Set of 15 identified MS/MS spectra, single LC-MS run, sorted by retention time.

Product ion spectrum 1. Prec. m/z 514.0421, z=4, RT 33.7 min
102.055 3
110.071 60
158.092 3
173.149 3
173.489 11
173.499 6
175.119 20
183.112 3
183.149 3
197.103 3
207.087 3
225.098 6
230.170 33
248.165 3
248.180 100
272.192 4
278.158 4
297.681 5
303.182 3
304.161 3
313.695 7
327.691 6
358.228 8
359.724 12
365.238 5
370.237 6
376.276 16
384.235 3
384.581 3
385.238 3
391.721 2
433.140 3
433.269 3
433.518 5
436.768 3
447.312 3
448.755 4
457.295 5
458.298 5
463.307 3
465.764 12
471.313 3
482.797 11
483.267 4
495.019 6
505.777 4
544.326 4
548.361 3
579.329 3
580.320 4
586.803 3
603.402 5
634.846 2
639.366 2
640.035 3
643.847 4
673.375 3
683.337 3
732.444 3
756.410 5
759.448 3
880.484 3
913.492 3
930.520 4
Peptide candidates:
1) (tmt)-HSTVLENLPDK(tmt)ADR | firm
Modified residues: a TMT 6/10/11-plex tag on the N-terminus and a TMT 6/10/11-plex tag on K11
Monoisotopic mass: 2052.1369 Da
Cleavages seen: 8 of 13
Residues whose order the peaks leave open: H1-T3, P9-D10, K11-D13
What each peak is: [(175.119, "y1 +R"), (359.724, "y4^2 +K(tmt)AD"), (930.520, "y6 +PD"), (465.764, "y6^2"), (579.329, "y8^2 +NL"), (643.847, "y9^2 +E"), (278.158, "b3^2 +(tmt)-HST"), (327.691, "b4^2 +V"), (384.235, "b5^2 +L"), (448.755, "b6^2 +E"), (505.777, "b7^2 +N"), (158.092, "y1-NH3"), (913.492, "y6-NH3"), (634.846, "y9-H2O^2"), (544.326, "int DK(tmt)A"), (756.410, "int PDK(tmt)AD"), (102.055, "imm E"), (110.071, "imm H"), (230.170, "whole tag")]

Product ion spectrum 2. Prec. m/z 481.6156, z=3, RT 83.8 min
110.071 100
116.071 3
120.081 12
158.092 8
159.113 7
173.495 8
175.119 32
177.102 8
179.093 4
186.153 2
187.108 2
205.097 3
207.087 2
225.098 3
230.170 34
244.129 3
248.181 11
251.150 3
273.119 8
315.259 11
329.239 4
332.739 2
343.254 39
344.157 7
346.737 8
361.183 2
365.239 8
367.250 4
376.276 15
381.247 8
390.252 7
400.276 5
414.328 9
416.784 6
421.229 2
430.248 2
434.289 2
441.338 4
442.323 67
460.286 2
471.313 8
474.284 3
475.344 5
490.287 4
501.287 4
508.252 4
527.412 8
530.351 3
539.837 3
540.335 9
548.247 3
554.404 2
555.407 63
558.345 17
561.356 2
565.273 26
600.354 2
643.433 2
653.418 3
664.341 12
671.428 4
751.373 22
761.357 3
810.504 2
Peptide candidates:
1) (tmt)-LVLHSVGFADR | firm
Modified residues: a TMT 6/10/11-plex tag on the N-terminus
Monoisotopic mass: 1441.8244 Da
Cleavages seen: 9 of 10
Residues whose order the peaks leave open: A9-D10
What each peak is: [(175.119, "y1 +R"), (361.183, "y3 +AD"), (508.252, "y4 +F"), (565.273, "y5 +G"), (664.341, "y6 +V"), (751.373, "y7 +S"), (343.254, "b1 +(tmt)-L"), (442.323, "b2 +V"), (555.407, "b3 +L"), (346.737, "b4^2 +H"), (390.252, "b5^2 +S"), (158.092, "y1-NH3"), (273.119, "y2-NH3"), (344.157, "y3-NH3"), (548.247, "y5-NH3"), (381.247, "b5-H2O^2"), (315.259, "a1"), (414.328, "a2"), (527.412, "a3"), (159.113, "int SV-CO"), (177.102, "int GF-CO"), (187.108, "int SV"), (205.097, "int GF"), (207.087, "int HS-H2O"), (225.098, "int HS"), (244.129, "int SVG"), (251.150, "int LH"), (110.071, "imm H"), (120.081, "imm F"), (230.170, "whole tag")]

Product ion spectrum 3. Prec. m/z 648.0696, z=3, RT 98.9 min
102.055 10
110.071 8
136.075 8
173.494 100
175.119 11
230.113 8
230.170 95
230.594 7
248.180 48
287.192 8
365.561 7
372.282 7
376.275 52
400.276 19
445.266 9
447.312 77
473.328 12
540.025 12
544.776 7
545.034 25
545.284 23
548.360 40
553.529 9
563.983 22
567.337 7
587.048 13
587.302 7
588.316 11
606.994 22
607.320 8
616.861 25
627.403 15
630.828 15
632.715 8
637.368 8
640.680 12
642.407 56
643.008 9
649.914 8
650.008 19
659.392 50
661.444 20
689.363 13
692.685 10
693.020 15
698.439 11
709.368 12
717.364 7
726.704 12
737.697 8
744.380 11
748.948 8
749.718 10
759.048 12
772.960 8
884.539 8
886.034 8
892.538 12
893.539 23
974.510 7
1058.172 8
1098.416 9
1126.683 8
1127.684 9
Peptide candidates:
1) (tmt)-GIINAIK(tmt)DPDAK(tmt) | firm
Modified residues: a TMT 6/10/11-plex tag on the N-terminus, a TMT 6/10/11-plex tag on K7 and a TMT 6/10/11-plex tag on K12
Monoisotopic mass: 1941.1867 Da
Cleavages seen: 7 of 11
Residues whose order the peaks leave open: I3-N4, I6-D8, P9-D10
What each peak is: [(376.275, "y1 +K(tmt)"), (447.312, "y2 +A"), (659.392, "y4 +PD"), (287.192, "b1 +(tmt)-G"), (400.276, "b2 +I"), (627.403, "b4 +IN"), (698.439, "b5 +A"), (642.407, "b8^2 +IK(tmt)D"), (372.282, "a2"), (230.170, "whole tag")]

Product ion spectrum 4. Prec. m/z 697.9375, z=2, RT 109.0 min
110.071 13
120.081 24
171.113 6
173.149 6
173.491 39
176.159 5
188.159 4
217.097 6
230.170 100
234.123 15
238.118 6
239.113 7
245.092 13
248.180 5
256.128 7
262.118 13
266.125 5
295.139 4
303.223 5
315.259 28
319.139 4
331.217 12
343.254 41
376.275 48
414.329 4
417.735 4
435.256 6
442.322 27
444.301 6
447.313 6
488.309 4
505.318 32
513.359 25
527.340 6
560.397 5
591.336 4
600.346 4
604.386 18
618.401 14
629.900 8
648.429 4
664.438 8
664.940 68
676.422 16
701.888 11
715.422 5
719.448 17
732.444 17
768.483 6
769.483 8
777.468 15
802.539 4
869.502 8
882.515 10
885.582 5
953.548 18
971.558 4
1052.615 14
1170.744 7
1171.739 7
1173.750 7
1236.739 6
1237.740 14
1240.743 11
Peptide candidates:
1) (tmt)-IVAYTIEK(tmt) | firm
Modified residues: a TMT 6/10/11-plex tag on the N-terminus and a TMT 6/10/11-plex tag on K8
Monoisotopic mass: 1393.8586 Da
Cleavages seen: 7 of 7
Residues whose order the peaks leave open: none
What each peak is: [(376.275, "y1 +K(tmt)"), (505.318, "y2 +E"), (618.401, "y3 +I"), (719.448, "y4 +T"), (882.515, "y5 +Y"), (953.548, "y6 +A"), (1052.615, "y7 +V"), (343.254, "b1 +(tmt)-I"), (442.322, "b2 +V"), (513.359, "b3 +A"), (676.422, "b4 +Y"), (777.468, "b5 +T"), (315.259, "a1"), (414.329, "a2"), (648.429, "a4"), (230.170, "whole tag")]

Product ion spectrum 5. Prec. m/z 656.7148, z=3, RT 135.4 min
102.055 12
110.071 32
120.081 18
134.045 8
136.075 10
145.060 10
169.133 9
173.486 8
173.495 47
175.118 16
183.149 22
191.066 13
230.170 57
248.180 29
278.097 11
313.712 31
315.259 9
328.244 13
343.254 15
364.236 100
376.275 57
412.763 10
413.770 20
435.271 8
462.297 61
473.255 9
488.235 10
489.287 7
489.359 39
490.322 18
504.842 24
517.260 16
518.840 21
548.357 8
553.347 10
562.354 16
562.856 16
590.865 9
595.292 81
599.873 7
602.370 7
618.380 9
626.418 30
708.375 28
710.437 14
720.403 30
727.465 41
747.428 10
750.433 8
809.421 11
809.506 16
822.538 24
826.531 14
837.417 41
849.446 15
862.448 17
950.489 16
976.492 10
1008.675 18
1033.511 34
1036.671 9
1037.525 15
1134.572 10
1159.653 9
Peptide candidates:
1) (tmt)-LFQEDNGIPVHLK(tmt) | firm
Modified residues: a TMT 6/10/11-plex tag on the N-terminus and a TMT 6/10/11-plex tag on K13
Monoisotopic mass: 1967.1246 Da
Cleavages seen: 11 of 12
Residues whose order the peaks leave open: P9-V10
What each peak is: [(376.275, "y1 +K(tmt)"), (489.359, "y2 +L"), (626.418, "y3 +H"), (313.712, "y3^2"), (822.538, "y5 +PV"), (343.254, "b1 +(tmt)-L"), (490.322, "b2 +F"), (618.380, "b3 +Q"), (747.428, "b4 +E"), (862.448, "b5 +D"), (976.492, "b6 +N"), (1033.511, "b7 +G"), (315.259, "a1"), (102.055, "imm E"), (110.071, "imm H"), (120.081, "imm F"), (230.170, "whole tag")]

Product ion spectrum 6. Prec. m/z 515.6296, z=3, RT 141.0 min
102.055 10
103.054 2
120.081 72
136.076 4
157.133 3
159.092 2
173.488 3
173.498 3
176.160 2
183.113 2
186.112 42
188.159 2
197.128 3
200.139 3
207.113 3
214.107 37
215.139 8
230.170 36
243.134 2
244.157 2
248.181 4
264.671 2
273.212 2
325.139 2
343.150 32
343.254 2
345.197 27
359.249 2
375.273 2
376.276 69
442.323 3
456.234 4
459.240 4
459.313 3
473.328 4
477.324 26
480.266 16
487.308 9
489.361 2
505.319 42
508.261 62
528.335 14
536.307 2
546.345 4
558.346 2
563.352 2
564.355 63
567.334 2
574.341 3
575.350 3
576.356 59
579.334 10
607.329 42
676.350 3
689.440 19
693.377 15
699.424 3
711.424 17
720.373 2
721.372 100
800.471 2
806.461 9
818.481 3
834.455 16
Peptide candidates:
1) (tmt)-DYVNLFSTK(tmt) | firm
Modified residues: a TMT 6/10/11-plex tag on the N-terminus and a TMT 6/10/11-plex tag on K9
Monoisotopic mass: 1543.8652 Da
Cleavages seen: 8 of 8
Residues whose order the peaks leave open: none
What each peak is: [(376.276, "y1 +K(tmt)"), (477.324, "y2 +T"), (564.355, "y3 +S"), (711.424, "y4 +F"), (345.197, "b1 +(tmt)-D"), (508.261, "b2 +Y"), (607.329, "b3 +V"), (721.372, "b4 +N"), (834.455, "b5 +L"), (359.249, "y1-NH3"), (459.313, "y2-H2O"), (546.345, "y3-H2O"), (480.266, "a2"), (579.334, "a3"), (693.377, "a4"), (806.461, "a5"), (120.081, "imm F"), (136.076, "imm Y"), (230.170, "whole tag")]

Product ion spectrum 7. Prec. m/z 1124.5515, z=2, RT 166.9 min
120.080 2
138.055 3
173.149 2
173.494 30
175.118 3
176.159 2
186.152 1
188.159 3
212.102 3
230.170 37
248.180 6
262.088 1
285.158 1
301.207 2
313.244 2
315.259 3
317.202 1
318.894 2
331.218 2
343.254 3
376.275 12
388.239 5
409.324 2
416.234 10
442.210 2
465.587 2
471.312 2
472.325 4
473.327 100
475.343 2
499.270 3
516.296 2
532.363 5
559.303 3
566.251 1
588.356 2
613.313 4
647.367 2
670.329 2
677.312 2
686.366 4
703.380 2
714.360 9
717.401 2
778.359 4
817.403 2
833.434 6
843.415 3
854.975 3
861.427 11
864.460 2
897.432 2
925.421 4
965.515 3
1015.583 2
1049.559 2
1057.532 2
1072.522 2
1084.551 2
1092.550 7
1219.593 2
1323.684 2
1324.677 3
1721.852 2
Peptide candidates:
1) (tmt)-ADM(ox)NTFPNFTFEDPK(tmt) | firm
Modified residues: a TMT 6/10/11-plex tag on the N-terminus, oxidation on M3 and a TMT 6/10/11-plex tag on K15
Monoisotopic mass: 2247.0924 Da
Cleavages seen: 12 of 14
From protein: ATP synthase peripheral stalk subunit F6, mitochondrial (ATP5PF, P13618)
Residues whose order the peaks leave open: P7-F9
What each peak is: [(376.275, "y1 +K(tmt)"), (473.327, "y2 +P"), (588.356, "y3 +D"), (717.401, "y4 +E"), (864.460, "y5 +F"), (965.515, "y6 +T"), (1323.684, "y9 +PNF"), (843.415, "y12^2 +NTF"), (301.207, "b1 +(tmt)-A"), (416.234, "b2 +D"), (677.312, "b4 +M(ox)N"), (778.359, "b5 +T"), (925.421, "b6 +F"), (499.270, "b3-CH4SO"), (613.313, "b4-CH4SO"), (714.360, "b5-CH4SO"), (861.427, "b6-CH4SO"), (1072.522, "b8-CH4SO"), (1219.593, "b9-CH4SO"), (388.239, "a2"), (897.432, "a6"), (1092.550, "p-CH4SO^2"), (212.102, "int PN"), (262.088, "int M(ox)N"), (120.080, "imm F"), (230.170, "whole tag"), (1324.677, "y9 iso1")]

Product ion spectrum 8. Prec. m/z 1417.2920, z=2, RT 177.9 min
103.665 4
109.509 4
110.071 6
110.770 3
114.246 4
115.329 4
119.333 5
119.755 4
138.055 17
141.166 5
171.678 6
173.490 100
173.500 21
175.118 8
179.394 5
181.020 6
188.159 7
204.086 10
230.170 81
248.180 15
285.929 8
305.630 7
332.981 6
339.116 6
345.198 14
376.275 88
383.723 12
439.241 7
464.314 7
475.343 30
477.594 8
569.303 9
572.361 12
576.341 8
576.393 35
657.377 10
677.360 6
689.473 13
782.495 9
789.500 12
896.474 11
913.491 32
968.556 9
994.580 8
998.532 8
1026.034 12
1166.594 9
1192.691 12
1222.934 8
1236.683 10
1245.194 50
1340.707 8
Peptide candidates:
1) (tmt)-DIRPSDIVQISSTPTSSMLTVK(tmt) | good
Modified residues: a TMT 6/10/11-plex tag on the N-terminus and a TMT 6/10/11-plex tag on K22
Monoisotopic mass: 2832.5672 Da
Cleavages seen: 8 of 21
Residues whose order the peaks leave open: I2-D6, I7-T13, P14-T15, S16-M18
What each peak is: [(376.275, "y1 +K(tmt)"), (475.343, "y2 +V"), (576.393, "y3 +T"), (689.473, "y4 +L"), (994.580, "y7 +SSM"), (1192.691, "y9 +PT"), (1245.194, "y21^2"), (345.198, "b1 +(tmt)-D"), (913.491, "b6"), (896.474, "b6-NH3"), (1236.683, "b9-NH3"), (998.532, "b17-H2O^2"), (230.170, "whole tag")]

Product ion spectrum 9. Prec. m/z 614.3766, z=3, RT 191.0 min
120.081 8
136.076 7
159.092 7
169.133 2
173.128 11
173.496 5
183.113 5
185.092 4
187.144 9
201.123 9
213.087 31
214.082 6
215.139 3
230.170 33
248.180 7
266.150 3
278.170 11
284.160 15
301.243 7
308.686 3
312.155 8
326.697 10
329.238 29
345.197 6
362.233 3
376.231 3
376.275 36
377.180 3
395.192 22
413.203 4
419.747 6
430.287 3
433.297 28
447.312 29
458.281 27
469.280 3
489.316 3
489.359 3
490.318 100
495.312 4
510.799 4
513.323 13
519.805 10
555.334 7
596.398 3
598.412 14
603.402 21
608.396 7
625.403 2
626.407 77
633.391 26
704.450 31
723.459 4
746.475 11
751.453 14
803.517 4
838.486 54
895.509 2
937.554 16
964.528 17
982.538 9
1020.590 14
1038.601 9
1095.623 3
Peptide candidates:
1) (tmt)-VPSLPDVTVTLGGK(tmt) | firm
Modified residues: a TMT 6/10/11-plex tag on the N-terminus and a TMT 6/10/11-plex tag on K14
Monoisotopic mass: 1840.1075 Da
Cleavages seen: 12 of 13
Residues whose order the peaks leave open: P2-S3
What each peak is: [(376.275, "y1 +K(tmt)"), (433.297, "y2 +G"), (490.318, "y3 +G"), (603.402, "y4 +L"), (704.450, "y5 +T"), (803.517, "y6 +V"), (329.238, "b1 +(tmt)-V"), (513.323, "b3 +PS"), (626.407, "b4 +L"), (723.459, "b5 +P"), (838.486, "b6 +D"), (937.554, "b7 +V"), (1038.601, "b8 +T"), (495.312, "b3-H2O"), (608.396, "b4-H2O"), (1020.590, "b8-H2O"), (301.243, "a1"), (598.412, "a4"), (173.128, "int SL-CO"), (183.113, "int SL-H2O"), (185.092, "int PS"), (187.144, "int TL-CO"), (201.123, "int SL"), (213.087, "int PD"), (215.139, "int TL"), (312.155, "int PDV"), (413.203, "int SLPD"), (230.170, "whole tag")]
Likely co-fragmented peptide: (tmt)-DLPPVSGSIIWAK(tmt) [z=3] - y2 447.312, b2 458.281, b3 555.334, y3 633.391, y4 746.475, b5 751.453, b7 895.509, b8 982.538, b9 1095.623

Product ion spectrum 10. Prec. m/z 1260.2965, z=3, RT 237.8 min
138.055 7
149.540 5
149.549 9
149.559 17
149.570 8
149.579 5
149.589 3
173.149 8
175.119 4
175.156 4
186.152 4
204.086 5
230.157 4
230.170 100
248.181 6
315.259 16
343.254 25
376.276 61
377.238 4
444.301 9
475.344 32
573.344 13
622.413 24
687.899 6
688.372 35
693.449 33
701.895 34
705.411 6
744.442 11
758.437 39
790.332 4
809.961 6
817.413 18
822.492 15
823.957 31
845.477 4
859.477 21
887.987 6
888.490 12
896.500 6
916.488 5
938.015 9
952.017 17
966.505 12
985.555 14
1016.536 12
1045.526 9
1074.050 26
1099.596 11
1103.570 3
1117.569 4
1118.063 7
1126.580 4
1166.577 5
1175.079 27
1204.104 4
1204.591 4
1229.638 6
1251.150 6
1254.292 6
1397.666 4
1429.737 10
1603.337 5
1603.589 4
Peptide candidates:
1) (tmt)-MK(tmt)EEEVEALMAGQEDSNGC(cam)INYEAFVK(tmt) | good
Modified residues: a TMT 6/10/11-plex tag on the N-terminus, a TMT 6/10/11-plex tag on K2, carbamidomethylation on C19 and a TMT 6/10/11-plex tag on K27
Monoisotopic mass: 3777.8508 Da
Cleavages seen: 8 of 26
Residues whose order the peaks leave open: M1-N17, G18-I20
What each peak is: [(376.276, "y1 +K(tmt)"), (475.344, "y2 +V"), (622.413, "y3 +F"), (693.449, "y4 +A"), (822.492, "y5 +E"), (985.555, "y6 +Y"), (1099.596, "y7 +N"), (1429.737, "y10 +GC(cam)I"), (1397.666, "b21^2"), (1254.292, "p-H2O^3"), (230.170, "whole tag")]

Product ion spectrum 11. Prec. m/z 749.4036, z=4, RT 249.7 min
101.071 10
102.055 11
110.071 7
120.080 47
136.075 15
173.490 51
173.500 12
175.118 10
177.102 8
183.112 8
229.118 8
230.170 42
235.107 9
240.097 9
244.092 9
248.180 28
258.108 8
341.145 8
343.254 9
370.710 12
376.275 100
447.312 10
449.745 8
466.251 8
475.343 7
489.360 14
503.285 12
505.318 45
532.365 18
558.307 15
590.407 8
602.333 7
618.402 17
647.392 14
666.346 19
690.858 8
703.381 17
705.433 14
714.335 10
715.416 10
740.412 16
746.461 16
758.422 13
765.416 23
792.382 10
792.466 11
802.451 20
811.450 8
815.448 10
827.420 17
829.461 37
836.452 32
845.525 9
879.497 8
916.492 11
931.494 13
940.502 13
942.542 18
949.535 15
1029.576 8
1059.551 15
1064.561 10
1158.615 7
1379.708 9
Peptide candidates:
1) (tmt)-AQELSALLGFQVEPDQVILSHSPMR | good
Modified residues: a TMT 6/10/11-plex tag on the N-terminus
Monoisotopic mass: 2993.5847 Da
Cleavages seen: 9 of 24
Residues whose order the peaks leave open: A1-E3, L4-S5, L8-E13, P14-V17, S20-M24
What each peak is: [(175.118, "y1 +R"), (714.335, "y6"), (827.420, "y7 +L"), (940.502, "y8 +I"), (1379.708, "y12"), (558.307, "b3 +(tmt)-AQE"), (758.422, "b5 +LS"), (829.461, "b6 +A"), (942.542, "b7 +L"), (740.412, "b5-H2O"), (811.450, "b6-H2O"), (341.145, "int PDQ"), (101.071, "imm Q"), (102.055, "imm E"), (110.071, "imm H"), (120.080, "imm F"), (230.170, "whole tag")]

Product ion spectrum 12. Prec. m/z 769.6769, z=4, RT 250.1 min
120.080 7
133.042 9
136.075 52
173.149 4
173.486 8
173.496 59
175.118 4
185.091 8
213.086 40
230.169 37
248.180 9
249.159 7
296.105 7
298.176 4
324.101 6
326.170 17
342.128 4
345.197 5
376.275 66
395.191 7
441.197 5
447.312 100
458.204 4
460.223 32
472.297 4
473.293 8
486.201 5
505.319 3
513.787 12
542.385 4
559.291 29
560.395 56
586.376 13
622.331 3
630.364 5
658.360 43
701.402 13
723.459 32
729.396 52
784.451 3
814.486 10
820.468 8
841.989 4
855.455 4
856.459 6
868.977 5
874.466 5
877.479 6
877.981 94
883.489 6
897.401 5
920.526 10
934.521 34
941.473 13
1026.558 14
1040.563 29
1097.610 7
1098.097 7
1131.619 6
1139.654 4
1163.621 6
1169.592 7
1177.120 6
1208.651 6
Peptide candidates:
1) (tmt)-DDVVAPDLDLK(tmt)DIPDLC(cam)YLAK(tmt) | firm
Modified residues: a TMT 6/10/11-plex tag on the N-terminus, a TMT 6/10/11-plex tag on K11, carbamidomethylation on C17 and a TMT 6/10/11-plex tag on K21
Monoisotopic mass: 3074.6818 Da
Cleavages seen: 16 of 20
Residues whose order the peaks leave open: P6-D7, L8-D9, L10-K11, P14-D15
What each peak is: [(376.275, "y1 +K(tmt)"), (447.312, "y2 +A"), (560.395, "y3 +L"), (723.459, "y4 +Y"), (883.489, "y5 +C(cam)"), (1208.651, "y8 +PDL"), (345.197, "b1 +(tmt)-D"), (460.223, "b2 +D"), (559.291, "b3 +V"), (658.360, "b4 +V"), (729.396, "b5 +A"), (941.473, "b7 +PD"), (1169.592, "b9 +LD"), (820.468, "b11^2 +LK(tmt)"), (877.981, "b12^2 +D"), (934.521, "b13^2 +I"), (1040.563, "b15^2 +PD"), (1177.120, "b17^2 +LC(cam)"), (542.385, "y3-H2O"), (868.977, "b12-H2O^2"), (630.364, "a4"), (701.402, "a5"), (185.091, "int PD-CO"), (213.086, "int PD"), (296.105, "int C(cam)Y-CO"), (324.101, "int C(cam)Y"), (326.170, "int PDL"), (441.197, "int PDLD"), (473.293, "int K(tmt)D"), (486.201, "int PDLC(cam)"), (586.376, "int DLK(tmt)"), (133.042, "imm C(cam)"), (136.075, "imm Y"), (230.169, "whole tag")]

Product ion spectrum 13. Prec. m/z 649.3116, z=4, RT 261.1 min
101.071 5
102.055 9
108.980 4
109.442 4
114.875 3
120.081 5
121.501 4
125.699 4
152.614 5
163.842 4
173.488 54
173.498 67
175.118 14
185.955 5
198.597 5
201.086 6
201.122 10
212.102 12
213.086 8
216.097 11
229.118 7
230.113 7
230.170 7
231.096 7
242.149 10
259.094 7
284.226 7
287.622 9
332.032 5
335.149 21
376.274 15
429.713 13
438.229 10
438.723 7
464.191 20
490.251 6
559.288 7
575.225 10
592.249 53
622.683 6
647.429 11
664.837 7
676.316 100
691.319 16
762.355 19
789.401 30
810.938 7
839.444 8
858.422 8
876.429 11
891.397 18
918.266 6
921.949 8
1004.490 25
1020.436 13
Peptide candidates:
1) (tmt)-MEADLSQLQTEVEEAVQEC(cam)R | firm
Modified residues: a TMT 6/10/11-plex tag on the N-terminus and carbamidomethylation on C19
Monoisotopic mass: 2593.2203 Da
Cleavages seen: 13 of 19
Residues whose order the peaks leave open: M1-E2, A3-D4, L8-V12
What each peak is: [(175.118, "y1 +R"), (335.149, "y2 +C(cam)"), (464.191, "y3 +E"), (592.249, "y4 +Q"), (691.319, "y5 +V"), (762.355, "y6 +A"), (891.397, "y7 +E"), (1020.436, "y8 +E"), (490.251, "b2 +(tmt)-ME"), (676.316, "b4 +AD"), (789.401, "b5 +L"), (876.429, "b6 +S"), (1004.490, "b7 +Q"), (575.225, "y4-NH3"), (287.622, "y4-H2O^2"), (858.422, "b6-H2O"), (201.086, "int EA"), (201.122, "int LS"), (212.102, "int QT-H2O"), (213.086, "int TE-H2O"), (216.097, "int SQ"), (229.118, "int DL"), (230.113, "int QT"), (231.096, "int TE"), (242.149, "int QL"), (259.094, "int EE"), (101.071, "imm Q"), (102.055, "imm E"), (230.170, "whole tag")]

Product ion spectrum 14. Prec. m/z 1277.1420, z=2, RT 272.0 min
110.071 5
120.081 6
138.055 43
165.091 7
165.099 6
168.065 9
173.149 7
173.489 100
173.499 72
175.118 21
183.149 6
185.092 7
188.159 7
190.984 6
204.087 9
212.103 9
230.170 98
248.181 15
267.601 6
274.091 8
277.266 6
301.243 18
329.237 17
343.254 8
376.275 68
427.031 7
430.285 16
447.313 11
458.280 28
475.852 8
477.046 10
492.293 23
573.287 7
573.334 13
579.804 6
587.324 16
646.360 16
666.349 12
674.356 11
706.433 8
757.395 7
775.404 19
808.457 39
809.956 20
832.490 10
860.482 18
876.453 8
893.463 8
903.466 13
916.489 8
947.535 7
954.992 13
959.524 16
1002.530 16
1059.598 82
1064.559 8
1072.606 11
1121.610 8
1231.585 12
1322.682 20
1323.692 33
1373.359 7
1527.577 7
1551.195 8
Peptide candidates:
1) (tmt)-VEESTQVGGDPFPAVFGDFLGR | good
Modified residues: a TMT 6/10/11-plex tag on the N-terminus
Monoisotopic mass: 2552.2750 Da
Cleavages seen: 10 of 21
Residues whose order the peaks leave open: G8-D10, P11-D18, F19-G21
What each peak is: [(175.118, "y1 +R"), (492.293, "y4 +FLG"), (1322.682, "y12"), (329.237, "b1 +(tmt)-V"), (458.280, "b2 +E"), (587.324, "b3 +E"), (674.356, "b4 +S"), (775.404, "b5 +T"), (903.466, "b6 +Q"), (1002.530, "b7 +V"), (757.395, "b5-H2O"), (301.243, "a1"), (430.285, "a2"), (646.360, "a4"), (120.081, "imm F"), (230.170, "whole tag")]

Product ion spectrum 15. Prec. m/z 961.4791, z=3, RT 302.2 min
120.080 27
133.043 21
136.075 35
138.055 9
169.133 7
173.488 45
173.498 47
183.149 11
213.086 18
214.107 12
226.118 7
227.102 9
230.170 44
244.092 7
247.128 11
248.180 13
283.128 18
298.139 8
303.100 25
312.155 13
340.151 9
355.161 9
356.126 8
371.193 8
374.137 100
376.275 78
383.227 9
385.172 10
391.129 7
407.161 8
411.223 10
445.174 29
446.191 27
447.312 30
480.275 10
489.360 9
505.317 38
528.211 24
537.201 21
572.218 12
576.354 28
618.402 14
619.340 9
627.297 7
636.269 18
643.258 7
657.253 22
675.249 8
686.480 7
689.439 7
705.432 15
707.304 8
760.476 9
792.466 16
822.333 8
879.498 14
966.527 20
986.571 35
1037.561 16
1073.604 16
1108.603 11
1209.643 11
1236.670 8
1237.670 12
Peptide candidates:
1) (ac)-MEAATEFVVESPDVVYSPEAIEAK(tmt) | firm
Modified residues: acetylation on the N-terminus and a TMT 6/10/11-plex tag on K24
Monoisotopic mass: 2881.4146 Da
Cleavages seen: 12 of 23
From protein: Inositol-3-phosphate synthase 1 (ISYNA1, A0A0B8RVT0)
Residues whose order the peaks leave open: M1-E2, T5-F7, V8-V15, P18-E19
What each peak is: [(376.275, "y1 +K(tmt)"), (447.312, "y2 +A"), (576.354, "y3 +E"), (689.439, "y4 +I"), (760.476, "y5 +A"), (986.571, "y7 +PE"), (1073.604, "y8 +S"), (1236.670, "y9 +Y"), (303.100, "b2 +(ac)-ME"), (374.137, "b3 +A"), (445.174, "b4 +A"), (822.333, "b7 +TEF"), (356.126, "b3-H2O"), (528.211, "b5-H2O"), (657.253, "b6-H2O"), (213.086, "int PD"), (227.102, "int PE"), (298.139, "int PEA"), (312.155, "int PDV"), (385.172, "int SPEA"), (411.223, "int PDVV"), (120.080, "imm F"), (136.075, "imm Y"), (230.170, "whole tag"), (1237.670, "y9 iso1")]

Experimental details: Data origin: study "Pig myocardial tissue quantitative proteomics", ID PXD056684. The sample derives from Sus scrofa domesticus. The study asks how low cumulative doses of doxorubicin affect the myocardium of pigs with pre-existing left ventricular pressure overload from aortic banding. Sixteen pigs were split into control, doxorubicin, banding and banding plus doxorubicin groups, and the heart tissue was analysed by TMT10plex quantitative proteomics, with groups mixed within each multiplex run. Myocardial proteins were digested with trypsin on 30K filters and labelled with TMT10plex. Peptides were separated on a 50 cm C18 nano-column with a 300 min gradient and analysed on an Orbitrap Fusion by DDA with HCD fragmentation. Digestion enzyme: trypsin. Instrument: Orbitrap Fusion, HCD.